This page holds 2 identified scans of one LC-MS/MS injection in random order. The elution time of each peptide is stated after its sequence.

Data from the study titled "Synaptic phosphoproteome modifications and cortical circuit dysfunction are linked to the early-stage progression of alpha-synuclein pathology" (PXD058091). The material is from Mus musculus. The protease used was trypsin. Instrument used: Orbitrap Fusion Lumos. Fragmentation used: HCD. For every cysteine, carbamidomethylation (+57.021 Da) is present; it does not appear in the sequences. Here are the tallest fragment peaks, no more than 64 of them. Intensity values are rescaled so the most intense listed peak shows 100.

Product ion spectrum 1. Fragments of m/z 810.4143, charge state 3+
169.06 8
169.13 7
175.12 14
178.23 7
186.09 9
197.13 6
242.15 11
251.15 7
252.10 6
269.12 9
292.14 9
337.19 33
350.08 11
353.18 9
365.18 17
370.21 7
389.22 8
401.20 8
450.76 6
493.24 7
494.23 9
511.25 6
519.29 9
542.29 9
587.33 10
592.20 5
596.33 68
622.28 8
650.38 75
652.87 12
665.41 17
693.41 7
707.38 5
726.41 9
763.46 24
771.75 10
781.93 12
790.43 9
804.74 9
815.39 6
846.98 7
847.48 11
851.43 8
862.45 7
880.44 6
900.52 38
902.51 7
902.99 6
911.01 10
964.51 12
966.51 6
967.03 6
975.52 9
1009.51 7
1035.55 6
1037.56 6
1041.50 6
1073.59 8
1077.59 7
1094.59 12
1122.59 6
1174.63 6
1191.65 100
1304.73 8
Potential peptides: {"QGT[Phospho]LEQLQFIPGHHLPQHLR": 0.99}
Fragment annotation: y1 175.12 | y5 650.38 | y6 763.46 | y7 900.52 | y7^2 450.76 | y8^2 519.29 | y9 1094.59 | y10 1191.65 | y10^2 596.33 | y11 1304.73 | y11^2 652.87 | y12^2 726.41 | y13^2 790.43 | y14^2 846.98 | y15^2 911.01 | y16^2 975.52 | y18^2 1122.59 | b2 186.09 | y10-NH3 1174.63 | y13-NH3^2 781.93 | y16-H2O^2 966.51 | y18-H3PO4^2 1073.59 | b2-NH3 169.06 | b3-H3PO4 269.12 | b3-NH3 350.08 | b5-H3PO4 511.25 | b5-NH3 592.20 | precursor-NH3^3 804.74 | int(QL) 242.15 | int(HL) 251.15 | int(PGH) 292.14 | int(QLQ) 370.21 | int(LQF) 389.22 | int(PGHHL) 542.29 | y14^2+i 847.48
Elution time: 69.5 minutes

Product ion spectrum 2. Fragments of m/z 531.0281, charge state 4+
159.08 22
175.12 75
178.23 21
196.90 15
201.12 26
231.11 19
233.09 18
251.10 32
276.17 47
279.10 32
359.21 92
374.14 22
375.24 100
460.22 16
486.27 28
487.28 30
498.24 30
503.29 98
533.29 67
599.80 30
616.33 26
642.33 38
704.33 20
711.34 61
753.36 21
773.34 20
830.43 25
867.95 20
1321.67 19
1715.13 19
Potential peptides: {"ASTKVEVDMEKAESLQVTR": 0.99}
Fragment annotation: y1 175.12 | y2 276.17 | y3 375.24 | y4 503.29 | b2 159.08 | b5 487.28 | b6 616.33 | b8 830.43 | b14^2 753.36 | y4-NH3 486.27 | int(SL) 201.12 | int(MEKA) 460.22
Elution time: 48.3 minutes